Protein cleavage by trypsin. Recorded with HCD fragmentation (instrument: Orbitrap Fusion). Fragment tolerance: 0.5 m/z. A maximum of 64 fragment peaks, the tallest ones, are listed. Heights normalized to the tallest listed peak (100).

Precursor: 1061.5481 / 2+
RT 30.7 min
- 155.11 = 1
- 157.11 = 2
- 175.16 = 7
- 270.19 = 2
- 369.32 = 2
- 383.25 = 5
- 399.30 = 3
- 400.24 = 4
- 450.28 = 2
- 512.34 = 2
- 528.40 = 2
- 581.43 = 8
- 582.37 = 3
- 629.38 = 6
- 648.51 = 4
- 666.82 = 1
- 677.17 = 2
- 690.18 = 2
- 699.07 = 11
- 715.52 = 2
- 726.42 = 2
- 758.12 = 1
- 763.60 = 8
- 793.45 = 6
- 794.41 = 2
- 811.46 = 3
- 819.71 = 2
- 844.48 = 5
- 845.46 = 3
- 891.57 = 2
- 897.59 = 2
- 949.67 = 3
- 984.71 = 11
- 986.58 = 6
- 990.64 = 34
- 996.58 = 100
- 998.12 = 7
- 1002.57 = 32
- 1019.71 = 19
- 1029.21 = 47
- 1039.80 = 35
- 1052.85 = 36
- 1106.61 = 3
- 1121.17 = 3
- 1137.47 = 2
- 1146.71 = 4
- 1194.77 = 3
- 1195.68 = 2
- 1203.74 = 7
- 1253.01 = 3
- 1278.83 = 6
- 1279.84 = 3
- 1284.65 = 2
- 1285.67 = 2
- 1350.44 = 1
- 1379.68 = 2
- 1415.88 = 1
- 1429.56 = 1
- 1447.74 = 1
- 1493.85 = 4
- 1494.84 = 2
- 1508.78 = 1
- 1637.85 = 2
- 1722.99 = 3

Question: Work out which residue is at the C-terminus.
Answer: R, that is, arginine.

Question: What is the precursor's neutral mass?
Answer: (m/z − 1.00728) × 2 = 2121.082 Da.

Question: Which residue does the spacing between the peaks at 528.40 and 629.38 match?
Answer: They sit 100.98 apart, and that matches threonine (T) (residue mass 101.05).

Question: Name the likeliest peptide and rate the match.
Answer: GPLTVEETPRVQGETQPQR 0.99

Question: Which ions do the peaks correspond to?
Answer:
1052.85,parent-H2O^2
699.07,y12^2
984.71,y17^2
763.60,y13^2
581.43,b11-H2O^2
175.16,y1
629.38,y5
1278.83,y11-NH3
383.25,y3-NH3
648.51,y11^2
1493.85,b14
400.24,y3
1279.84,y11-NH3 M+1
1722.99,b16
450.28,b5-H2O
1494.84,b14 M+1
528.40,y4